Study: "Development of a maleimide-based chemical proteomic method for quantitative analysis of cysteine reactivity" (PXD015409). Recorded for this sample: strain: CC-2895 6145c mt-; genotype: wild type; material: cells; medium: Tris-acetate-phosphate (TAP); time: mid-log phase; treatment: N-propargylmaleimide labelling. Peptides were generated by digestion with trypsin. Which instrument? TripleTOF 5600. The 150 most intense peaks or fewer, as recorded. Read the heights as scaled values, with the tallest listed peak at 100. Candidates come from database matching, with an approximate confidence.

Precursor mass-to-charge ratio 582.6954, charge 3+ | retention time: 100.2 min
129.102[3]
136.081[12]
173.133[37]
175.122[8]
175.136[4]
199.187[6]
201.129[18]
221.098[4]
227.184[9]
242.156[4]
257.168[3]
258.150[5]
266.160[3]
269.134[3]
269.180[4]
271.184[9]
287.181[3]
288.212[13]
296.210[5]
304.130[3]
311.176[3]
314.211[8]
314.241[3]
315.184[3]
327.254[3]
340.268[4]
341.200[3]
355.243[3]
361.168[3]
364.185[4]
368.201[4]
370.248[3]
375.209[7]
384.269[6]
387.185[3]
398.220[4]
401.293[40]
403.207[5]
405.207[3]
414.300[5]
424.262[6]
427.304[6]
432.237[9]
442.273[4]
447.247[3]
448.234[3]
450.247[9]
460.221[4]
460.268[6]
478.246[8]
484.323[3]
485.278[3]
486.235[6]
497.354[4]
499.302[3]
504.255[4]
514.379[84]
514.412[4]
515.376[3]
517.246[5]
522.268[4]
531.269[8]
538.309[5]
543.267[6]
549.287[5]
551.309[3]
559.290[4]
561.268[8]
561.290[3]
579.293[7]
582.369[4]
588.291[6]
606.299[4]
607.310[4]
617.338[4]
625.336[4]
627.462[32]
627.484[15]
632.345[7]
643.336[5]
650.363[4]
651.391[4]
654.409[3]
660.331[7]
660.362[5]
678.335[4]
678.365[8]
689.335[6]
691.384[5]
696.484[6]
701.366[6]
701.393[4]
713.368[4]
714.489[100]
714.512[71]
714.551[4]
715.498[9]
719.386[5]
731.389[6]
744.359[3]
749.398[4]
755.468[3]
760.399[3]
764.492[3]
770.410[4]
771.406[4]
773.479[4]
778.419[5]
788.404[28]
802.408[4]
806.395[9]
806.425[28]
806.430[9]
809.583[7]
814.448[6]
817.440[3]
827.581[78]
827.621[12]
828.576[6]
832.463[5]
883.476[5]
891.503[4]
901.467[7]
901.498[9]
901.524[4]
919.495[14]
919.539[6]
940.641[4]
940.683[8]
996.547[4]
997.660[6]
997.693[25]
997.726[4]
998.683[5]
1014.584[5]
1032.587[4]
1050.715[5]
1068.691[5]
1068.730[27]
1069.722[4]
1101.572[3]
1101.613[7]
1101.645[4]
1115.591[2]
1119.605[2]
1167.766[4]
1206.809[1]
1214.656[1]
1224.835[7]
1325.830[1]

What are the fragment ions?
{"175.122": "y1 +R", "288.212": "y2 +L", "401.293": "y3 +I", "514.379": "y4 +L", "627.462": "y5 +L", "314.241": "y5(2+)", "714.489": "y6 +S", "827.581": "y7 +L", "414.300": "y7(2+)", "940.641": "y8 +L", "997.693": "y9 +G", "1068.730": "y10 +A", "1167.766": "y11 +V", "1224.835": "y12 +G", "773.479": "y15(2+) +YGT", "201.129": "b2 +TV", "364.185": "b3 +Y", "522.268": "b5 +GT", "579.293": "b6 +G", "678.365": "b7 +V", "749.398": "b8 +A", "806.395": "b9 +G", "919.495": "b10 +L", "1032.587": "b11 +L", "1119.605": "b12 +S", "271.184": "y2-NH3", "384.269": "y3-NH3", "497.354": "y4-NH3", "696.484": "y6-H2O", "809.583": "y7-H2O", "1050.715": "y10-H2O", "1206.809": "y12-H2O", "403.207": "b4-H2O", "504.255": "b5-H2O", "561.268": "b6-H2O", "660.331": "b7-H2O", "731.389": "b8-H2O", "788.404": "b9-H2O", "901.467": "b10-H2O", "1014.584": "b11-H2O", "1101.613": "b12-H2O", "173.133": "a2", "778.419": "a9", "891.503": "a10", "258.150": "TGV internal", "314.211": "LLS internal", "715.498": "y6+i"}

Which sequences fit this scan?
TVYGTGVAGLLSLLILR - near certain

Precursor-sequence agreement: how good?
The mass error is +11.0 ppm, as the calculated m/z is 582.6890.